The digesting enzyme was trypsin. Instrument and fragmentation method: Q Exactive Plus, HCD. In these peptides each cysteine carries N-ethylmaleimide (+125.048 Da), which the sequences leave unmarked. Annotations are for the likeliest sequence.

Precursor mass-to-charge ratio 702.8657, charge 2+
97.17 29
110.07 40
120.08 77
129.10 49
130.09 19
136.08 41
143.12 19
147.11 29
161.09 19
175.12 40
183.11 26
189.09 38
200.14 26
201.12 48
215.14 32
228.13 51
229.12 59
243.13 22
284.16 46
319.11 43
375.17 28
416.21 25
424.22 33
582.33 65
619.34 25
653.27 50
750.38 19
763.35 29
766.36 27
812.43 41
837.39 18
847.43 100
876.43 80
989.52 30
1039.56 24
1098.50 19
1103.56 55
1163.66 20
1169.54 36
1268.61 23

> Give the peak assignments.
147.11	y1
375.17	y2
763.35	y5
876.43	y6
989.52	y7
1103.56	y8
189.09	b2
416.21	b4
129.10	y1-H2O
130.09	y1-NH3
812.43	y6-CH4SO
1039.56	y8-CH4SO
284.16	b3-H2O
161.09	a2

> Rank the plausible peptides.
STINILQM[Oxidation]ICK (confidence 0.99)
Probably co-isolated: LDSPATLHVAFNALSCYR (3+), giving y1 175.12, b2 229.12, y4 653.27, y5 766.36, y6 837.39, y8 1098.50, y9 1169.54, y10 1268.61